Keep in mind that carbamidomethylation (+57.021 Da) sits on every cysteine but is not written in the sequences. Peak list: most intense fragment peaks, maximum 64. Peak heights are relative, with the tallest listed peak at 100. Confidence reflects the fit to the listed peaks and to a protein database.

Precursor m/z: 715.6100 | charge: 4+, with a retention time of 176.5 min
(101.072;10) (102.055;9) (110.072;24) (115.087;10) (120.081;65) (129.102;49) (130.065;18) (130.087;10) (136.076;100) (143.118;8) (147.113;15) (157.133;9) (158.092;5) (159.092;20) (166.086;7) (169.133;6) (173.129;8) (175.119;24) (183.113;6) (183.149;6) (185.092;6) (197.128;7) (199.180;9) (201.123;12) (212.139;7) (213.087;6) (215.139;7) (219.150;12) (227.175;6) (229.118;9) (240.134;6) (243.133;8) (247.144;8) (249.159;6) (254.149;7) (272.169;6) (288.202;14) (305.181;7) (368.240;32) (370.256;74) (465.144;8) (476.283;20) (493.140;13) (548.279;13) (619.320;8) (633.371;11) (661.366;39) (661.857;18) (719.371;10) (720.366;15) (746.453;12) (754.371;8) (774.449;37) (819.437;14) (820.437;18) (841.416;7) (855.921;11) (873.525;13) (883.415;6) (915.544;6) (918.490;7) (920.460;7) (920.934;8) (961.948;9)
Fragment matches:
- 136.076: immonium Y
- 661.366: b5
- 774.449: b6
- 175.119: y1
- 476.283: y4
- 661.857: y11(2+)
- 548.279: b4
- 873.525: b7
- 746.453: a6
- 855.921: y15(2+)
- 633.371: a5
- 719.371: y12(2+)
- 102.055: immonium E
- 754.371: y6
- 883.415: y7
- 158.092: y1-NH3
Rank 1: RDYLLLVM[Oxidation]EGTDDGRLLEYDTVTR 0.90
Elemental formula: C123H199N33O43S; Calculated mass: 2858.4120 Da; Error: -0.4 ppm; From protein: Adipocyte plasma membrane-associated protein (APMAP, Q9HDC9); Protein positions: 224-247; Protein's organism: Homo sapiens; Measured neutral mass: 2858.411 Da

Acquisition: The origin of the sample is Homo sapiens. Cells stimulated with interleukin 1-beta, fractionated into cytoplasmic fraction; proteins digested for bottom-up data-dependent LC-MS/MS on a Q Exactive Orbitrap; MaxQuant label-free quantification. Recorded for this sample: strain: HUVEC (primary human umbilical vein endothelial cells); material: endothelial cells; treatment: interleukin 1-beta; extract: cytoplasmic fraction; method: Q Exactive, data-dependent acquisition, label-free. Peptides were generated by digestion with trypsin. Method used for fragmentation: HCD.